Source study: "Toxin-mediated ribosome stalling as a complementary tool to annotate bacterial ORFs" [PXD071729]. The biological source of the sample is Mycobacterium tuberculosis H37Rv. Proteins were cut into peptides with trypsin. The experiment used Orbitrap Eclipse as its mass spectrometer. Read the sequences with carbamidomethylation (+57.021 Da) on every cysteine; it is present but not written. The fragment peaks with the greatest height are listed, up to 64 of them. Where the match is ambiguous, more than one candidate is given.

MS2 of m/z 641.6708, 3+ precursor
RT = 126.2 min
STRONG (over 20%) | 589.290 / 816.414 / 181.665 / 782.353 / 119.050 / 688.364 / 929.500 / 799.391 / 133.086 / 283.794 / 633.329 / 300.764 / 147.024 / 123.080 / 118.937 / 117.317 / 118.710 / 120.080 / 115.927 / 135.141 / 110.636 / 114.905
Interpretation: AHPDVFDVLLQVLDEGR (confidence 90%)
Mods: none
Chemical formula: C86H135N23O27
Precursor mass error: +0.4 ppm
Explained intensity: 43%
Bonds covered: 5 of 16
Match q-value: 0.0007
From protein: Chaperone protein ClpB (clpB, P9WPD1)
Species: Mycobacterium tuberculosis
Precursor neutral mass: 1921.991 Da
Order not fixed by the main ion series: A1-D7, V8-L9, L13-R17
Peak identities: y_5 (589.290), y_6 (688.364), y_7 (816.414), y_8 (929.500), b_7 (782.353), y_7-NH3 (799.391), immonium F (120.080)